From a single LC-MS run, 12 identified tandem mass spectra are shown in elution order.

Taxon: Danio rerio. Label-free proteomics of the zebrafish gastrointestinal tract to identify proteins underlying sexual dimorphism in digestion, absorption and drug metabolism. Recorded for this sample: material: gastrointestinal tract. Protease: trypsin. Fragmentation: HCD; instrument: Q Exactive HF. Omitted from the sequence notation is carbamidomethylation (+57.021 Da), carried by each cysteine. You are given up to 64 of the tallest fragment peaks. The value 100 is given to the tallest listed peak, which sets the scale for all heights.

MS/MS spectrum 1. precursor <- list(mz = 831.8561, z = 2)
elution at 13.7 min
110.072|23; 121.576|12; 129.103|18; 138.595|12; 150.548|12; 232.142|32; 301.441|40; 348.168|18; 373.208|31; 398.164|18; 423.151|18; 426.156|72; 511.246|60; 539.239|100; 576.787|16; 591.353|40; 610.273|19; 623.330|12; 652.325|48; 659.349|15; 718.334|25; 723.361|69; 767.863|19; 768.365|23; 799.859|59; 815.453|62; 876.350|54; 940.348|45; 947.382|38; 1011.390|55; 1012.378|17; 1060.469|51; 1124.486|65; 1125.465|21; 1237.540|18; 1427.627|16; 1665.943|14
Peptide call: AGCHIIAPSDM(ox)M(ox)DGR, 90%
Modifications: oxidation on M11 and oxidation on M12
Cleavages seen: 5 of 14
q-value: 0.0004
Taxon: Danio rerio
Order not shown by the fragments: A1-H4, P8-D13, G14-R15
Marked peaks:
539.239  b(5)
426.156  b(4)
723.361  b(7)
1124.486  y(10)
511.246  a(5)
799.859  precursor-CH4SO++
1011.390  y(9)
876.350  y(8)-CH4SO
1060.469  y(10)-CH4SO
652.325  b(6)
940.348  y(8)
232.142  y(2)
110.072  imm. H
610.273  y(11)-H2O++
398.164  a(4)

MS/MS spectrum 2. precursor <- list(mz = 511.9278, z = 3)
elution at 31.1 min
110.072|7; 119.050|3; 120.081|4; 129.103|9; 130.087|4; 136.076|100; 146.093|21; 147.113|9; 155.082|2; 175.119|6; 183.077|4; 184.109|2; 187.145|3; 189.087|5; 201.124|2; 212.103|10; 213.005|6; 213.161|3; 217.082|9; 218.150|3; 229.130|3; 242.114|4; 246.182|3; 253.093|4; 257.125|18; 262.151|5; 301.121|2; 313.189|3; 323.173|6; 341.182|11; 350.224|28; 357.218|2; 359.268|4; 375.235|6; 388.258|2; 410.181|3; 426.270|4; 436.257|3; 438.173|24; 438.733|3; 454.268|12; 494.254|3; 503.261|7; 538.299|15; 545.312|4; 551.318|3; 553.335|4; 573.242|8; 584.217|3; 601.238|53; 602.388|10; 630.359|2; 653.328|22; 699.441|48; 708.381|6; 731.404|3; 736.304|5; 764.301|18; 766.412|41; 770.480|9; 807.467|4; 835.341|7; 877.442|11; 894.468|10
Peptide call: HDGQYYAPGSVIVK, 99%
Modifications: none
Cleavages seen: 9 of 13
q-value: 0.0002
Taxon: Danio rerio
Order not shown by the fragments: H1-D2, G3-Q4, G9-V11
Marked peaks:
136.076  imm. Y
601.238  b(5)
699.441  y(7)
350.224  y(7)++
438.173  b(4)
764.301  b(6)
454.268  internal-PGSVI
341.182  internal-PGSV
602.388  y(6)
147.113  y(1)
770.480  y(8)
129.103  y(1)-H2O
573.242  a(5)
110.072  imm. H
835.341  b(7)
736.304  a(6)
359.268  y(3)
253.093  b(2)
242.114  internal-PGS
553.335  internal-PGSVIV
130.087  y(1)-NH3
410.181  a(4)
246.182  y(2)
213.161  internal-VI
584.217  b(5)-NH3
155.082  internal-PG
301.121  b(5)++

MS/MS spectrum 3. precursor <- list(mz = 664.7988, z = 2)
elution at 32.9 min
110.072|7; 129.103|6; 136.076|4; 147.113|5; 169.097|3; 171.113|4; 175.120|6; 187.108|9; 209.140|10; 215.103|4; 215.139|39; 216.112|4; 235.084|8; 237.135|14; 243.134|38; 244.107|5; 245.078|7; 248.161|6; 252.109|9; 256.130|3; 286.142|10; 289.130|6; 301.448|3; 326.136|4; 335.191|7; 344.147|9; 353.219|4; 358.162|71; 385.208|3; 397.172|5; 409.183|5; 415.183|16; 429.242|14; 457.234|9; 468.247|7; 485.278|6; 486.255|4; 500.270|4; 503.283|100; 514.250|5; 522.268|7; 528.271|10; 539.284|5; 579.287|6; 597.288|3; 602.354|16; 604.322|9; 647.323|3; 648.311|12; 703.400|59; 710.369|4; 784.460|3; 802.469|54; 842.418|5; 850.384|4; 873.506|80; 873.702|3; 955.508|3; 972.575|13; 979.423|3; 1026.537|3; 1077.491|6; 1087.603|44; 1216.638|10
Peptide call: NHFEFDYQTK, 90%
Modifications: none
Cleavages seen: 4 of 9
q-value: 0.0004
Taxon: Danio rerio
Order not shown by the fragments: N1-H2, F3-D6, Y7-Q8
Marked peaks:
252.109  b(2)
235.084  b(2)-NH3
110.072  imm. H
129.103  y(1)-H2O
1077.491  y(8)
248.161  y(2)
147.113  y(1)
539.284  y(4)
136.076  imm. Y

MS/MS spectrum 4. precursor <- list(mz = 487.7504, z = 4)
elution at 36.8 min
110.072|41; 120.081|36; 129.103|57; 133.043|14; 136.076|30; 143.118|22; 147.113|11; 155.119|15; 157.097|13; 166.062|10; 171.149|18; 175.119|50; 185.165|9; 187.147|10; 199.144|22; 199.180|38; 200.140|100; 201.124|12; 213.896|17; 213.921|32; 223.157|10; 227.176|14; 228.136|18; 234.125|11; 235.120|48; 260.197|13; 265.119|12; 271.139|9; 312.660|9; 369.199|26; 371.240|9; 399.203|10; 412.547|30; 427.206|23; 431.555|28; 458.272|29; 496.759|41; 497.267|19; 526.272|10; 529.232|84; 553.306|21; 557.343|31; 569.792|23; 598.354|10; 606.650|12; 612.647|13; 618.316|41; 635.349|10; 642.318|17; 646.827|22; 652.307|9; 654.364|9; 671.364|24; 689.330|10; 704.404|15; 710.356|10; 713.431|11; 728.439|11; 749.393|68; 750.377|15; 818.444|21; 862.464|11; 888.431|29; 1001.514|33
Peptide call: KVDDGHIININSICGHR, 90%
Modifications: only the fixed ones
Cleavages seen: 7 of 16
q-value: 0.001
Taxon: Danio rerio
Order not shown by the fragments: K1-H6, I7-N9, N11-S12, G15-H16
Marked peaks:
529.232  y(4)
175.119  y(1)
496.759  b(9)++
110.072  imm. H
369.199  y(3)
553.306  b(10)++
642.318  y(5)
133.043  imm. C(cam)
265.119  y(4)++
652.307  b(6)

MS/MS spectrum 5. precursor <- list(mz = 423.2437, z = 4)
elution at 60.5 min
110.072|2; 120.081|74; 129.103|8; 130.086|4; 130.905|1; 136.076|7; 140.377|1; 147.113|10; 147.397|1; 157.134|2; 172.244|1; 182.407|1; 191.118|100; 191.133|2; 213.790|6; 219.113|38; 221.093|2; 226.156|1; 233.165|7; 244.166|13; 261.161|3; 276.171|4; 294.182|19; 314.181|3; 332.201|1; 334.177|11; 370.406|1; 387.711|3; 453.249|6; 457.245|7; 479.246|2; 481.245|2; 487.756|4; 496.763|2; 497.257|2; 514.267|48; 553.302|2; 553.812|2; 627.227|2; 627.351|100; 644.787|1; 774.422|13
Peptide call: EKGQALLHDLILDPK, 90%
Modifications: none
Cleavages seen: 6 of 14
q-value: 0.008
Taxon: Danio rerio
Order not shown by the fragments: E1-A5, L7-D9, I11-D13
Marked peaks:
627.351  b(6)
514.267  b(5)
244.166  y(2)
147.113  y(1)
129.103  y(1)-H2O
487.756  b(9)-H2O++
130.086  y(1)-NH3
314.181  b(6)++
496.763  b(9)++
553.302  b(10)++
110.072  imm. H
226.156  y(2)-H2O

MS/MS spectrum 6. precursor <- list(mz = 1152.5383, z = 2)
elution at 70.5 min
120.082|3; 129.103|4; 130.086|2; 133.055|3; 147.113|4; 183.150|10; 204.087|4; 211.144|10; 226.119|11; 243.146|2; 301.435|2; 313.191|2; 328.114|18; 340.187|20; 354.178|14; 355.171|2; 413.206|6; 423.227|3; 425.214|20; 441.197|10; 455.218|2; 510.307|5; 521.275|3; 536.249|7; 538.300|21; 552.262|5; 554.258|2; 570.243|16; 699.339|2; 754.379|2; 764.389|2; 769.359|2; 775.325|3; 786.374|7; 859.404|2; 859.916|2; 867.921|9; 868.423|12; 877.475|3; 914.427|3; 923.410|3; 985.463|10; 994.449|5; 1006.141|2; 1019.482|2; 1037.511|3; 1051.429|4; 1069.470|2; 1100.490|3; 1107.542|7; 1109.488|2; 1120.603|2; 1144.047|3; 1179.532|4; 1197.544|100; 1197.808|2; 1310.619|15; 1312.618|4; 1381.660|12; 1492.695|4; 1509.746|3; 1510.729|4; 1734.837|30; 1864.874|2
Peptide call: DDPIEPQQAIPDAQSFEFEK, 99%
Modifications: none
Cleavages seen: 16 of 19
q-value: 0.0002
Order not shown by the fragments: P6-Q7, F18-E19
Marked peaks:
1197.544  y(10)
1734.837  y(15)
538.300  internal-PQQAI
340.187  internal-PIE
425.214  internal-PQQA
328.114  b(3)
570.243  b(5)
1310.619  y(11)
354.178  internal-PQQ
868.423  y(15)++ isotope
1381.660  y(12)
226.119  internal-PQ
211.144  internal-PI
985.463  y(8)
441.197  b(4)
183.150  internal-PI-CO
867.921  y(15)++
1107.542  b(10)
786.374  y(6)
413.206  a(4)
994.449  b(9)
552.262  y(4)
129.103  y(1)-H2O
147.113  y(1)
1492.695  y(13)-NH3
1179.532  y(10)-H2O
914.427  y(7)
1100.490  y(9)
1509.746  y(13)
923.410  b(8)
1037.511  y(18)++
120.082  imm. F
423.227  y(3)
859.404  y(15)-NH3++
699.339  y(5)
130.086  y(1)-NH3

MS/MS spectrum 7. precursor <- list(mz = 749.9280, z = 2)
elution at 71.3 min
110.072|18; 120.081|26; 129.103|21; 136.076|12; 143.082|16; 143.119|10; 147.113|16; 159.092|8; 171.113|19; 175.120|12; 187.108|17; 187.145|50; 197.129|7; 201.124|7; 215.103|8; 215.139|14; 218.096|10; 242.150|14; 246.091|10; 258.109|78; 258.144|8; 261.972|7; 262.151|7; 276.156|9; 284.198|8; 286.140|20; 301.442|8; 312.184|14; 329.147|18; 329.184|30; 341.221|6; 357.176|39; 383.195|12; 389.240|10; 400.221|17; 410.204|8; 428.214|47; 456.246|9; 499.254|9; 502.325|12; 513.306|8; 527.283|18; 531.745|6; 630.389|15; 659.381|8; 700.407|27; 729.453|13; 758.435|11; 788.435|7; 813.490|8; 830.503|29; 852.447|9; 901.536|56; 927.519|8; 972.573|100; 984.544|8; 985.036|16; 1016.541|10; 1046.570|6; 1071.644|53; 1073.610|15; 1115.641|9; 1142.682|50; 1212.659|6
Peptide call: AADVAVAATVQLLEK, 99%
Modifications: none
Cleavages seen: 13 of 14
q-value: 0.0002
Taxon: Danio rerio
Order not shown by the fragments: none
Marked peaks:
972.573  y(9)
258.109  b(3)
901.536  y(8)
1071.644  y(10)
1142.682  y(11)
428.214  b(5)
357.176  b(4)
329.184  a(4)
830.503  y(7)
129.103  y(1)-H2O
286.140  internal-ADV
171.113  internal-VA
527.283  b(6)
187.108  internal-DV-CO
400.221  a(5)
143.082  b(2)
147.113  y(1)
630.389  y(5)
242.150  internal-QL
729.453  y(6)
502.325  y(4)
389.240  y(3)
143.119  internal-VA-CO
276.156  y(2)
258.144  y(2)-H2O
410.204  b(5)-H2O
215.103  internal-DV
201.124  internal-TV
341.221  internal-VQL

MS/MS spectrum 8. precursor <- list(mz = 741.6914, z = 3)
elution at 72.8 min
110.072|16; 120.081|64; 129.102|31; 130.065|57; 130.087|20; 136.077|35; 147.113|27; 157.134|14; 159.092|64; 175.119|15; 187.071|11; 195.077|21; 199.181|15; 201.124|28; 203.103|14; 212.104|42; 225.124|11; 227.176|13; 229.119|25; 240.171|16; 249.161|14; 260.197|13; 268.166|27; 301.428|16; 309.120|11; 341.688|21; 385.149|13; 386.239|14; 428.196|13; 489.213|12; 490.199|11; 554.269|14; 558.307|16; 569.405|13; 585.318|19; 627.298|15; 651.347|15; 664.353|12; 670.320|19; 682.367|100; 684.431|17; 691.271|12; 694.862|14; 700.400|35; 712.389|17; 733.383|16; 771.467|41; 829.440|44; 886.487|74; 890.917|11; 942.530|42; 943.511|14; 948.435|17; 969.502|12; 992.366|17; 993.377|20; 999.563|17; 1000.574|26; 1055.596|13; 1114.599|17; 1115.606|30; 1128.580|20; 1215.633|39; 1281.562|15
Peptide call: LPESYATWM(ox)GEIFPPGHFK, 90%
Modifications: oxidation on M9
Cleavages seen: 7 of 18
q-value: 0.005
Taxon: Danio rerio
Order not shown by the fragments: L1-W8, G10-E11, P15-F18
Marked peaks:
682.367  y(6)
159.092  imm. W
120.081  imm. F
829.440  y(7)
942.530  y(8)
136.077  imm. Y
129.102  y(1)-H2O
147.113  y(1)
341.688  y(6)++
130.087  y(1)-NH3
1128.580  y(10)
585.318  y(5)
948.435  b(8)
110.072  imm. H
1281.562  b(11)

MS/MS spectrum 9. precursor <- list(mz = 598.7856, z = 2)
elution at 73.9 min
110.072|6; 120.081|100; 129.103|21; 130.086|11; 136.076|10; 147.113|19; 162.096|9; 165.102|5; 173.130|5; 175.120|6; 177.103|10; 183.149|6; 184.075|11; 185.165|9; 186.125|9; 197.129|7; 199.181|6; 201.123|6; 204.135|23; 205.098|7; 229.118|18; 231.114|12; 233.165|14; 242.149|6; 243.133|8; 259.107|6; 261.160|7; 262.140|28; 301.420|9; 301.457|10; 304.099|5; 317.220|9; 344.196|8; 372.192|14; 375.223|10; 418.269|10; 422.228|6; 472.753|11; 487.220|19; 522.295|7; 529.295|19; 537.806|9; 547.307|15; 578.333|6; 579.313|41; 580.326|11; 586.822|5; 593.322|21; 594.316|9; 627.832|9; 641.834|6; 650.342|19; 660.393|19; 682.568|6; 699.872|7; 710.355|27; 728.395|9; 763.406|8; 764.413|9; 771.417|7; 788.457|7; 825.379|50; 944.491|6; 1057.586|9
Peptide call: (pyro)-QFIDMGFIDK, 99%
Modifications: cyclisation to pyroglutamate on the N-terminus
Cleavages seen: 8 of 9
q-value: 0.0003
Taxon: Danio rerio
Order not shown by the fragments: Q1-F2
Marked peaks:
120.081  imm. F
825.379  y(7)
579.313  y(5)
262.140  y(2)
710.355  y(6)
129.103  y(1)-H2O
147.113  y(1)
487.220  b(4)
229.118  internal-ID
372.192  b(3)
233.165  internal-FI-CO
231.114  a(2)
130.086  y(1)-NH3
375.223  y(3)
177.103  internal-GF-CO
344.196  a(3)
205.098  internal-GF
261.160  internal-FI
522.295  y(4)
259.107  b(2)
201.123  internal-ID-CO
304.099  internal-DMG

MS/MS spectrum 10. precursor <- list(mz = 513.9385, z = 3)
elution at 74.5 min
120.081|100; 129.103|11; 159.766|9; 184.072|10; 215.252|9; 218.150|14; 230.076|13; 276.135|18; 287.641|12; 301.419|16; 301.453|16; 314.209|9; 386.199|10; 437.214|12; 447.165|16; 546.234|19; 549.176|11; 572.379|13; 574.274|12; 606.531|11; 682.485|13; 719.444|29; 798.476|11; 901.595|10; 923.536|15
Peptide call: CGSAAVAGFFQILAK, 90%
Modifications: only the fixed ones
Cleavages seen: 6 of 14
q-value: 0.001
Order not shown by the fragments: C1-A5, G8-F9, Q11-L13, A14-K15
Marked peaks:
120.081  imm. F
719.444  y(6)
546.234  b(6)
276.135  internal-FQ
447.165  b(5)
923.536  y(8)
218.150  y(2)
572.379  y(5)
129.103  y(1)-H2O
314.209  y(3)-NH3

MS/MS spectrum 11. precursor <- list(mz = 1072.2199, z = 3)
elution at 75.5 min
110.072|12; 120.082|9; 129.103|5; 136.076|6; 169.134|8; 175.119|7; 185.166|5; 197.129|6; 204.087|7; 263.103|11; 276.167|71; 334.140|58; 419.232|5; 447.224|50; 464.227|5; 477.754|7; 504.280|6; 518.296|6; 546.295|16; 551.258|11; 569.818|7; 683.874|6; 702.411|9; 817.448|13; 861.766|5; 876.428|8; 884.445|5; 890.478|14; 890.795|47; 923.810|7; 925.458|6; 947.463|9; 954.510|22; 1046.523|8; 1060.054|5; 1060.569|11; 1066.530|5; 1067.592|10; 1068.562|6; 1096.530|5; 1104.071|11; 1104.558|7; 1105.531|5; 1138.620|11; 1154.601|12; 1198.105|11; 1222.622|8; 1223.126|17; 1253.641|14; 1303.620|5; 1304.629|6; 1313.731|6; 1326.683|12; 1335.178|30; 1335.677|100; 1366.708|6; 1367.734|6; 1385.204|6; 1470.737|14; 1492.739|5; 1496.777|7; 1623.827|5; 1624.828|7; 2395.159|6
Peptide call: DFALVPQHTSPEVAVQEIDALHDVVLDTR, 99%
Modifications: none
Cleavages seen: 18 of 28
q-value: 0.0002
Taxon: Danio rerio
Order not shown by the fragments: D1-F2, P6-Q7, H8-S10, P11-A14, Q16-E17, L26-D27
Marked peaks:
276.167  y(2)
334.140  b(3)
447.224  b(4)
1335.178  y(24)++
954.510  y(8)
1223.126  y(22)++ isotope
546.295  b(5)
1253.641  y(11)
817.448  y(7)
110.072  imm. H
1326.683  y(24)-NH3++
1138.620  y(10)
551.258  internal-PQHTS
263.103  b(2)
1067.592  y(9)
702.411  y(6)
120.082  imm. F
169.134  internal-VP-CO
1222.622  y(22)++
1624.828  y(14) isotope
175.119  y(1)
569.818  y(10)++
477.754  y(8)++
504.280  y(4)
1366.708  y(12)
683.874  y(12)++
518.296  a(5)
197.129  internal-VP
1304.629  b(12)-H2O
1066.530  precursor-NH3+++
1060.054  y(19)++
1492.739  b(14)
1096.530  b(10)
1623.827  y(14)
464.227  internal-PQHT
419.232  a(4)

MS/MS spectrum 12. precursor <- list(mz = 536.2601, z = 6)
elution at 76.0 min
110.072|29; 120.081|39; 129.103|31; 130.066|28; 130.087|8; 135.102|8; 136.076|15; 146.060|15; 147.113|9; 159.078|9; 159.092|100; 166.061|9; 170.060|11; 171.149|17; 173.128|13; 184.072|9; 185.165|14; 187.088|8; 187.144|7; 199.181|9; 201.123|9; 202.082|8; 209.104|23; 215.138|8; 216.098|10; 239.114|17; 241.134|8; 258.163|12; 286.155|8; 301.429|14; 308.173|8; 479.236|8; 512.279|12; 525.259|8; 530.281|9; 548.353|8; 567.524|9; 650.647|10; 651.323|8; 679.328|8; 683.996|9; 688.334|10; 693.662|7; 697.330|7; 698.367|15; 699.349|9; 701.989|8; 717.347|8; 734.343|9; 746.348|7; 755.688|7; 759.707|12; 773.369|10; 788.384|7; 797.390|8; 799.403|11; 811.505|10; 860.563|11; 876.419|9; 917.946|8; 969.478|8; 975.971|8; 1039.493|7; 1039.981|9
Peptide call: AHVNGETVVRPLM(ox)HEFYSDSQTWDIHK, 90%
Modifications: oxidation on M13
Cleavages seen: 7 of 26
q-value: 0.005
Taxon: Danio rerio
Order not shown by the fragments: A1-H2, N4-G5, E6-Q21, D24-H26
Marked peaks:
159.092  imm. W
120.081  imm. F
129.103  y(1)-H2O
110.072  imm. H
209.104  b(2)
698.367  y(5)
136.076  imm. Y
512.279  y(4)
799.403  y(6)
147.113  y(1)
308.173  b(3)
479.236  b(5)
130.087  y(1)-NH3